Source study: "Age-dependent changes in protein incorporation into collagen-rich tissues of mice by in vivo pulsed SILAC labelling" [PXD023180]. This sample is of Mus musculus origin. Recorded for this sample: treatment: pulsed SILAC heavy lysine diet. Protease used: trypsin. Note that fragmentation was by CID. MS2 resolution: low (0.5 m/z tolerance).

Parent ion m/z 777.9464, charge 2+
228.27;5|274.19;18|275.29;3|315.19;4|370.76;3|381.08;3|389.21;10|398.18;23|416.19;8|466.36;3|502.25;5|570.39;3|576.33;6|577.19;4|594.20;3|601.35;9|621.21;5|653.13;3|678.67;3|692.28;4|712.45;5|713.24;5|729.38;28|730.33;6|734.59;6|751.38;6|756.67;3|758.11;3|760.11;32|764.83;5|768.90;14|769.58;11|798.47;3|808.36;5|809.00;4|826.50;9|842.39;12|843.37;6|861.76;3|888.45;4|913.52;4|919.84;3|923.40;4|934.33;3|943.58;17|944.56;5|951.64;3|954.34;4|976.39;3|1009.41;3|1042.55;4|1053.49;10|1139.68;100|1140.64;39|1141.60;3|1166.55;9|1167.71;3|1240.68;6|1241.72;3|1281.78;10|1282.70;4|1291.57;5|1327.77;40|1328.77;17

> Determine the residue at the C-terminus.
Arginine [R].

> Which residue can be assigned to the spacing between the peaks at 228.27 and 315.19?
Here the gap is 86.92, a match for serine (S) with its residue mass of 87.03.

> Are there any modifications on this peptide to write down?
The answer is no.

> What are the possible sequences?
* VQSTPVTIQVIDVR (99%)

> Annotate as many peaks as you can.
mz,ion
1139.68,y10
1327.77,y12
1140.64,y10 isotope
729.38,y6
398.18,b4-H2O
274.19,y2
1328.77,y12 isotope
943.58,y8
768.90,precursor-H2O++
842.39,y7
389.21,y3
1281.78,b12
1053.49,b10
601.35,y5
1166.55,b11
826.50,b8
416.19,b4
1240.68,y11
730.33,y6 isotope
843.37,y7 isotope
713.24,b7
944.56,y8 isotope
228.27,b2
808.36,b8-H2O
502.25,y4
712.45,y6-NH3
1282.70,b12 isotope
315.19,b3
1042.55,y9
1241.72,y11 isotope
1167.71,b11 isotope
570.39,y10++
798.47,a8

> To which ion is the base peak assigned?
Ion: y10. m/z: 1139.68. Corresponds to the last 10 residues (PVTIQVIDVR), charge 1+.

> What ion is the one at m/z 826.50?
m/z 826.50 is due to b8, that is, the first 8 residues (VQSTPVTI), charge 1+.

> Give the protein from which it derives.
Desmoglein-3 (Dsg3, O35902), residues 365 to 378.

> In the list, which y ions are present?
y2, y3, y4, y5, y6, y7, y8, y9, y10, y11 and y12.